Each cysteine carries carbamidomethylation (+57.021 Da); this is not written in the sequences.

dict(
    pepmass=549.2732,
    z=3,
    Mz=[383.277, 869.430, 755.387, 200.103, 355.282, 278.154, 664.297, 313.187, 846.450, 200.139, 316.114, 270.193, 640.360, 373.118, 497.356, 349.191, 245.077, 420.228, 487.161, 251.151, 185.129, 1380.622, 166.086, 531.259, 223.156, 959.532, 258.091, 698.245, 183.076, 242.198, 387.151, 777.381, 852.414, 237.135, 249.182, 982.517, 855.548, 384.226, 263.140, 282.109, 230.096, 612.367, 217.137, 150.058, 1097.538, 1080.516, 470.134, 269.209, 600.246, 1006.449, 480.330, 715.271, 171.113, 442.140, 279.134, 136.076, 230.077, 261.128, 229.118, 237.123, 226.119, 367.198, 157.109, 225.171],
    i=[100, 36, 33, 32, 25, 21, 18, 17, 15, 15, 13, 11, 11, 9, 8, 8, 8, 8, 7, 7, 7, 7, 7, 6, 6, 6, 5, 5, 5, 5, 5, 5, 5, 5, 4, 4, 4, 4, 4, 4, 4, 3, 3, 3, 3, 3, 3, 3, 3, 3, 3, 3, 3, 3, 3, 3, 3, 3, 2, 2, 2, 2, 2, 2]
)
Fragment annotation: 150.058: y1, 200.139: internal AK, 229.118: internal LD, 230.077: internal DN, 230.096: internal PC-CO, 242.198: a2, 245.077: internal DE, 258.091: internal PC, 261.128: y2-NH3, 270.193: b2, 278.154: y2, 316.114: internal DEA, 349.191: y3, 355.282: a3, 373.118: internal PCD, 383.277: b3, 387.151: internal DEAA, 420.228: y4, 480.330: b4, 487.161: internal PCDN, 531.259: y5-H2O, 600.246: internal PCDNL, 612.367: a5, 640.360: b5, 664.297: y6, 715.271: internal PCDNLD, 755.387: b6, 777.381: y7, 869.430: b7, 982.517: b8, 1006.449: y9, 1080.516: b9-NH3, 1097.538: b9
Candidate peptides:
  RILPCDNLDEAAKM (0.99)
Molecular formula: C68H116N20O23S2 | Precursor error: +0.9 ppm | Matched intensity: 68% | Backbone bonds with an ion: 12 of 13 | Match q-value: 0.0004 | Protein: Succinate--CoA ligase [ADP-forming] subunit beta, mitochondrial (suca-1, P53588) | Location: 398-411 | Organism: Caenorhabditis elegans | Observed mass: 1644.798 Da | Stretches of unproven order: R1-I2

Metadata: Organism(s): Caenorhabditis elegans. Peptides were produced with chymotrypsin as the protease.